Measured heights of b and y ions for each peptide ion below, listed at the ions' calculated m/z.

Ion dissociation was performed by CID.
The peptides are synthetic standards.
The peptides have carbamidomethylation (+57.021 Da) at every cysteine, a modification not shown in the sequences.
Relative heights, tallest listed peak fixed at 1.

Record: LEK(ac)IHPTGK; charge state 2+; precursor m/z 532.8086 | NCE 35
204.134 [0.05] <y2>
243.134 [0.11] <b2>
305.182 [0.10] <y3>
402.235 [1.00] <y4>
411.745 [0.58] <y7²⁺>
413.239 [0.64] <b3>
431.245 [0.02] <b7²⁺>
459.756 [0.01] <b8²⁺>
476.267 [0.19] <y8²⁺>
526.324 [0.09] <b4>
539.294 [0.13] <y5>
652.378 [0.42] <y6>
663.382 [0.77] <b5>
760.435 [0.03] <b6>
822.483 [0.51] <y7>
861.483 [0.10] <b7>
918.504 [0.07] <b8>
951.526 [0.04] <y8>

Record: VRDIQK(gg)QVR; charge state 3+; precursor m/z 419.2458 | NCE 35
175.119 [0.21] <y1>
186.106 [0.01] <b3²⁺>
201.627 [0.04] <y3²⁺>
242.648 [0.06] <b4²⁺>
256.177 [0.07] <b2>
274.187 [0.52] <y2>
306.677 [0.16] <b5²⁺>
322.696 [0.44] <y4²⁺>
371.204 [0.96] <b3>
386.725 [0.20] <y5²⁺>
402.246 [1.00] <y3>
427.746 [0.17] <b6²⁺>
443.267 [0.72] <y6²⁺>
484.288 [0.52] <b4>
491.775 [0.22] <b7²⁺>
500.780 [0.23] <y7²⁺>
541.309 [0.11] <b8²⁺>
578.831 [0.07] <y8²⁺>
612.346 [0.57] <b5>
644.384 [0.56] <y4>
772.442 [0.02] <y5>
854.484 [0.02] <b6>

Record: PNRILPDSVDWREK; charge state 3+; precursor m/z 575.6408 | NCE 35
184.606 [0.01] <b3²⁺>
241.148 [0.02] <b4²⁺>
276.155 [0.02] <y2>
297.690 [0.05] <b5²⁺>
309.672 [0.36] <y4²⁺>
346.216 [0.04] <b6²⁺>
367.185 [0.18] <y5²⁺>
368.204 [0.09] <b3>
403.730 [0.11] <b7²⁺>
416.719 [0.10] <y6²⁺>
432.257 [0.09] <y3>
447.246 [0.15] <b8²⁺>
460.235 [1.00] <y7²⁺>
481.288 [0.09] <b4>
496.780 [0.08] <b9²⁺>
517.749 [0.04] <y8²⁺>
554.293 [0.17] <b10²⁺>
566.275 [0.13] <y9²⁺>
594.372 [0.46] <b5>
618.336 [0.47] <y4>
622.817 [0.03] <y10²⁺>
647.333 [0.04] <b11²⁺>
679.359 [0.05] <y11²⁺>
691.425 [0.04] <b6>
725.383 [0.12] <b12²⁺>
733.363 [0.88] <y5>
757.410 [0.03] <y12²⁺>
789.905 [0.31] <b13²⁺>
806.452 [0.55] <b7>
814.431 [0.06] <y13²⁺>
832.431 [0.09] <y6>
893.484 [0.14] <b8>
919.463 [0.10] <y7>
992.552 [0.04] <b9>
1034.490 [0.04] <y8>
1107.579 [0.14] <b10>
1131.543 [0.06] <y9>

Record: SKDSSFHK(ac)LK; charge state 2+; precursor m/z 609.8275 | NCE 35
216.134 [0.17] <b2>
260.197 [0.06] <y2>
331.161 [0.18] <b3>
401.235 [0.01] <y6²⁺>
418.193 [0.05] <b4>
430.302 [0.22] <y3>
444.751 [0.03] <y7²⁺>
480.233 [0.07] <b8²⁺>
502.264 [0.23] <y8²⁺>
505.225 [0.04] <b5>
536.775 [0.21] <b9²⁺>
566.311 [0.13] <y9²⁺>
567.361 [0.29] <y4>
652.294 [0.07] <b6>
714.430 [0.22] <y5>
789.353 [0.21] <b7>
801.462 [0.23] <y6>
888.494 [0.58] <y7>
959.458 [0.18] <b8>
1003.521 [1.00] <y8>
1072.542 [0.34] <b9>

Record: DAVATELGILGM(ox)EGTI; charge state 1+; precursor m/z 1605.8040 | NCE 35
566.249 [0.03] <y5>
587.267 [0.12] <b6>
623.271 [0.15] <y6>
700.351 [0.18] <b7>
736.355 [0.83] <y7>
757.373 [0.44] <b8>
849.439 [0.15] <y8>
870.457 [1.00] <b9>
906.460 [0.71] <y9>
983.541 [0.78] <b10>
1019.544 [0.40] <y10>
1040.562 [0.29] <b11>
1148.587 [0.11] <y11>
1187.598 [0.25] <b12>
1249.634 [0.17] <y12>
1316.640 [0.26] <b13>
1320.672 [0.21] <y13>
1373.662 [0.11] <b14>
1419.740 [0.06] <y14>
1474.709 [0.36] <b15>
1490.777 [0.01] <y15>

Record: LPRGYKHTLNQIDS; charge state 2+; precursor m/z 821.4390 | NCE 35
367.245 [0.02] <b3>
533.811 [0.02] <b9²⁺>
576.262 [0.02] <y5>
587.330 [0.06] <b5>
590.833 [0.03] <b10²⁺>
654.862 [0.16] <b11²⁺>
689.346 [0.05] <y6>
711.404 [0.45] <b12²⁺>
715.425 [0.24] <b6>
716.371 [0.28] <y12²⁺>
764.897 [0.06] <y13²⁺>
768.918 [1.00] <b13²⁺>
790.394 [0.06] <y7>
852.484 [0.09] <b7>
927.453 [0.14] <y8>
953.532 [0.03] <b8>
1055.548 [0.03] <y9>
1066.616 [0.12] <b9>
1180.659 [0.05] <b10>
1275.633 [0.02] <y11>

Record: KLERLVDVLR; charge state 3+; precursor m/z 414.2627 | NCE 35
175.119 [0.03] <y1>
242.186 [0.01] <b2>
288.203 [0.02] <y2>
370.245 [0.04] <b6²⁺>
371.229 [0.02] <b3>
387.271 [0.16] <y3>
427.758 [0.06] <b7²⁺>
435.780 [0.05] <y7²⁺>
477.293 [0.01] <b8²⁺>
500.301 [0.37] <y8²⁺>
502.298 [0.12] <y4>
533.835 [0.04] <b9²⁺>
556.843 [1.00] <y9²⁺>
601.367 [0.02] <y5>
714.451 [0.01] <y6>

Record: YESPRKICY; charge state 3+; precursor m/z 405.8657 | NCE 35
182.081 [0.02] <y1>
293.113 [0.09] <b2>
342.112 [0.02] <y2>
370.200 [0.01] <y5²⁺>
380.145 [0.02] <b3>
418.726 [0.04] <y6²⁺>
462.242 [1.00] <y7²⁺>
517.758 [0.27] <b8²⁺>
526.763 [0.44] <y8²⁺>